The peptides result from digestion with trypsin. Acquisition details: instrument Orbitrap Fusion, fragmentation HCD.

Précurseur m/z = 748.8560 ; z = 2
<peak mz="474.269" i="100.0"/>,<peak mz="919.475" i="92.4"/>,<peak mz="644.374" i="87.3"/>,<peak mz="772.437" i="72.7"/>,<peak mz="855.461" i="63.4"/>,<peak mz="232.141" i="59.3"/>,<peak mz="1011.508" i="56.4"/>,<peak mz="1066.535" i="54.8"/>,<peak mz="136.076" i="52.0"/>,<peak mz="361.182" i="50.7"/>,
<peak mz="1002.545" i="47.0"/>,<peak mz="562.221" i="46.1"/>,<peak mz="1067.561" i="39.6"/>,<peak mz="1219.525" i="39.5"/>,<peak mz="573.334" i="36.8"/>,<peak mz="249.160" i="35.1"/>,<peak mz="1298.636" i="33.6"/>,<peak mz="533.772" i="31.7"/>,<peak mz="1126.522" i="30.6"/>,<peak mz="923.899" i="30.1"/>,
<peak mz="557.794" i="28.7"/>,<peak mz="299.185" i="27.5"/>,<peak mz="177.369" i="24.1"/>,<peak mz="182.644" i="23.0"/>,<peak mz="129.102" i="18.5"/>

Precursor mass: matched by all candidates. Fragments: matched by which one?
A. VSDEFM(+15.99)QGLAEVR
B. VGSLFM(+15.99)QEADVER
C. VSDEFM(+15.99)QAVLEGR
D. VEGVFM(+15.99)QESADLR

The answer is C, VSDEFM(+15.99)QAVLEGR. Count of matched b and y ions: 6 for A, 0 for B, 9 for C and 1 for D.

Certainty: 99%
Ions assigned: y2 = 232.141 | y3 = 361.182 | y4 = 474.269 | y9++ = 533.772 | y5 = 573.334 | y6 = 644.374 | y7 = 772.437 | y8 = 919.475 | y9-CH4SO = 1002.545 | y9 = 1066.535